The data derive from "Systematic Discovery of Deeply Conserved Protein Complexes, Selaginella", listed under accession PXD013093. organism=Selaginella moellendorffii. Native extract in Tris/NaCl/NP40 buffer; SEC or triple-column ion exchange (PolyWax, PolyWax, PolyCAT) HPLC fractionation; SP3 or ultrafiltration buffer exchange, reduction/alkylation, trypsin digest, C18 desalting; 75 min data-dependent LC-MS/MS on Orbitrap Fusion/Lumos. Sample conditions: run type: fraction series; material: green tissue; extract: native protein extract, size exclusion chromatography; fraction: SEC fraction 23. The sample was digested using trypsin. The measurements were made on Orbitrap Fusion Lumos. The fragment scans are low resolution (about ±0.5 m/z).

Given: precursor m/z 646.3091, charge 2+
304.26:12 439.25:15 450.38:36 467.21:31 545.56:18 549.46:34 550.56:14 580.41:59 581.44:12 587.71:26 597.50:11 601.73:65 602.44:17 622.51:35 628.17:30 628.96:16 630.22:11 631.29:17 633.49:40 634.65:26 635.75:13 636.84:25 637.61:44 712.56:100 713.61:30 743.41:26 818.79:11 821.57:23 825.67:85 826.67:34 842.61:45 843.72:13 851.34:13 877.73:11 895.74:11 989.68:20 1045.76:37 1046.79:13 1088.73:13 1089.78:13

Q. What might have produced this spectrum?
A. DMGYLYVFQR
Match confidence: confident, 99%

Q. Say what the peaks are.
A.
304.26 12 b3
439.25 15 a4
450.38 36 y3
467.21 31 b4
545.56 18 none
549.46 34 y4
550.56 14 y4 iso1
580.41 59 b5
581.44 12 b5 iso1
587.71 26 none
597.50 11 none
601.73 65 none
602.44 17 none
622.51 35 none
628.17 30 none
628.96 16 none
630.22 11 none
631.29 17 none
633.49 40 none
634.65 26 none
635.75 13 none
636.84 25 none
637.61 44 parent-H2O 2+
712.56 100 y5
713.61 30 y5 iso1
743.41 26 b6
818.79 11 none
821.57 23 none
825.67 85 y6
826.67 34 y6 iso1
842.61 45 b7
843.72 13 b7 iso1
851.34 13 none
877.73 11 none
895.74 11 none
989.68 20 b8
1045.76 37 y8
1046.79 13 y8 iso1
1088.73 13 none
1089.78 13 none

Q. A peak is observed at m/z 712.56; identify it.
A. That's y5 at m/z 712.56, in other words the last 5 residues (YVFQR), charge 1+.

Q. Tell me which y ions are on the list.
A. y3, y4, y5, y6 and y8.